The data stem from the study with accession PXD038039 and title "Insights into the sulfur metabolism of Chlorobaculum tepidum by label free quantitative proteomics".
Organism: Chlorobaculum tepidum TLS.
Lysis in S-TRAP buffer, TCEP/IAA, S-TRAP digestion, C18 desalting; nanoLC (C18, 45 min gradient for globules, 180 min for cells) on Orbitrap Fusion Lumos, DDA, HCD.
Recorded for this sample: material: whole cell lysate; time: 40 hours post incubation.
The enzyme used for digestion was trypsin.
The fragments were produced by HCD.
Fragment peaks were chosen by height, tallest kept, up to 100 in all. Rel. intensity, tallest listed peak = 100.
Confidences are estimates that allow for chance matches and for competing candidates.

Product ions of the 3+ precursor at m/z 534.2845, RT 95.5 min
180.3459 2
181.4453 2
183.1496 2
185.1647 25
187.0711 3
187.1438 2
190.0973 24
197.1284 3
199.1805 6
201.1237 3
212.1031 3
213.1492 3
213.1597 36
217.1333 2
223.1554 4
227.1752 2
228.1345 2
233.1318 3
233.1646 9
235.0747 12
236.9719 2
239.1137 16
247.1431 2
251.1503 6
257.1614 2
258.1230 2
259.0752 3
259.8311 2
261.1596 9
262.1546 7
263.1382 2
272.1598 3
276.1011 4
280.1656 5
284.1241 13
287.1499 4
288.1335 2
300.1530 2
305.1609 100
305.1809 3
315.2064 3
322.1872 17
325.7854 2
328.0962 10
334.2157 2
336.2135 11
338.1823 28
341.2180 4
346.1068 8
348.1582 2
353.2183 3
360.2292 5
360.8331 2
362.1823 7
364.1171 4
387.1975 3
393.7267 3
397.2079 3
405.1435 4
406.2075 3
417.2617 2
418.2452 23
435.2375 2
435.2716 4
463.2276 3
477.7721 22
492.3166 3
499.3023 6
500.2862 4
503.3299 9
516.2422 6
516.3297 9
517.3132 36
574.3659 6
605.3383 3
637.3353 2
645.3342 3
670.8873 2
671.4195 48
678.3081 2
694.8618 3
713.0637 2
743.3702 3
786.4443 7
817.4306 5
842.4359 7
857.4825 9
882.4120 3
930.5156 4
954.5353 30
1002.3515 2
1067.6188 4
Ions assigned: a3 (272.1598) | internal PAD (284.1241) | b3 (300.1530) | y6(2+) (336.2135) | internal ESM(+15.99)-H2O (346.1068) | internal SM(+15.99)L (348.1582) | internal ESM(+15.99) (364.1171) | y7(2+) (393.7267) | internal LPAD (397.2079) | y9(2+) (477.7721) | y4 (503.3299) | y5 (574.3659) | y6 (671.4195) | y7 (786.4443) | y8 (857.4825) | y9 (954.5353) | y10 (1067.6188)
Interpretation: GLESM(+15.99)LPADPASLKR, probability 99%
Theoretical neutral mass: 1599.8290 Da | Precursor error: +1.6 ppm | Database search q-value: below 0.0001 | Protein match: Uncharacterized protein (CT1940, Q8KB51) | Residues: 232-246 | Organism: Chlorobaculum tepidum | Order not fixed by the main ion series: G1-E3, S4-M5, S12-R15